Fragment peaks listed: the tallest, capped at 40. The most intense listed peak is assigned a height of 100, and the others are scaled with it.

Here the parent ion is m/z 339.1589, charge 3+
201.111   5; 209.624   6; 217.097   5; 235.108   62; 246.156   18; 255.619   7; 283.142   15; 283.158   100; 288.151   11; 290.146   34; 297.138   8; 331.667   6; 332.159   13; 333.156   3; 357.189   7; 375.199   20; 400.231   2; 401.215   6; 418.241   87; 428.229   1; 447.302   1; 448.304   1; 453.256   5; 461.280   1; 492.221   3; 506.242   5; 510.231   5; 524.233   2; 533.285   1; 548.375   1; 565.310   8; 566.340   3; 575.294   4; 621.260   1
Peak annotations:
246.156	y2
255.619	b4²⁺
333.156	p-H2O³⁺
357.189	y3-H2O
375.199	y3
492.221	b4-H2O
506.242	y4
510.231	b4
621.260	y5
Top hit: HKEDMEAR
Est. probability: 90%
PTMs: none; Chemical formula: C40H66N14O15S; Calculated mass: 1014.4553 Da; Bond coverage: 4 of 7; Precursor neutral mass: 1014.455 Da; Order not fixed by the main ion series: H1-E3, A7-R8

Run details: Enzymatic digestion was performed using trypsin. Acquisition details: instrument Orbitrap Exploris 480, fragmentation HCD.